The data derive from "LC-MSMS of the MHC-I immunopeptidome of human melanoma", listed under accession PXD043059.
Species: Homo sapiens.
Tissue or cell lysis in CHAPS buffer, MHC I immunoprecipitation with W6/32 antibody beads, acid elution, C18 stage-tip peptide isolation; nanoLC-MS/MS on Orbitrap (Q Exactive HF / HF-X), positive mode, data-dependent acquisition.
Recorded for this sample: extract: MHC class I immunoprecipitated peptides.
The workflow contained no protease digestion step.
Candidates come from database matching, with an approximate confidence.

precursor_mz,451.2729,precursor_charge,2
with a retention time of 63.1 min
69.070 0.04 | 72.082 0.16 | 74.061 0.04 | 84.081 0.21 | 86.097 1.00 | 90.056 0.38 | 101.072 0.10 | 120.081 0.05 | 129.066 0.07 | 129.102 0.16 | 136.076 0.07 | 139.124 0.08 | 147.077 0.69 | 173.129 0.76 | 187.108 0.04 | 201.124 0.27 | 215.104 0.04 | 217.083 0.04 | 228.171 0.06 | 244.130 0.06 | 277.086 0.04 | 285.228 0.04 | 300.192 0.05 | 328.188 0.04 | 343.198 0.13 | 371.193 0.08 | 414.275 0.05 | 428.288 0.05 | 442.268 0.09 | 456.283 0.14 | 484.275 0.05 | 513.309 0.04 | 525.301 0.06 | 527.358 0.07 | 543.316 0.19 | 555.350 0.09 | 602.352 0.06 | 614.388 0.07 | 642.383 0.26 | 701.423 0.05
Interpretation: SLVKDVIGA 99%
PTMs: none
Calculated mass: 900.5280 Da
Matched intensity: 83%
Bond coverage: 7 of 8
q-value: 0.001
Organism: Homo sapiens
Measured neutral mass: 900.531 Da
Stretches of unproven order: S1-L2
Interpreted peaks:
- V immonium, 72.082
- K-NH3 immonium, 84.081
- L/I immonium, 86.097
- y1, 90.056
- y2-H2O, 129.066
- y2, 147.077
- a2, 173.129
- int DV-CO, 187.108
- b2, 201.124
- int DV, 215.104
- int VK, 228.171
- int KD, 244.130
- b3, 300.192
- int DVI, 328.188
- int VKD, 343.198
- b4, 428.288
- prec-H2O++, 442.268
- int LVKD, 456.283
- b5-H2O, 525.301
- b5, 543.316
- y6, 602.352
- a6, 614.388
- b6, 642.383
- y7, 701.423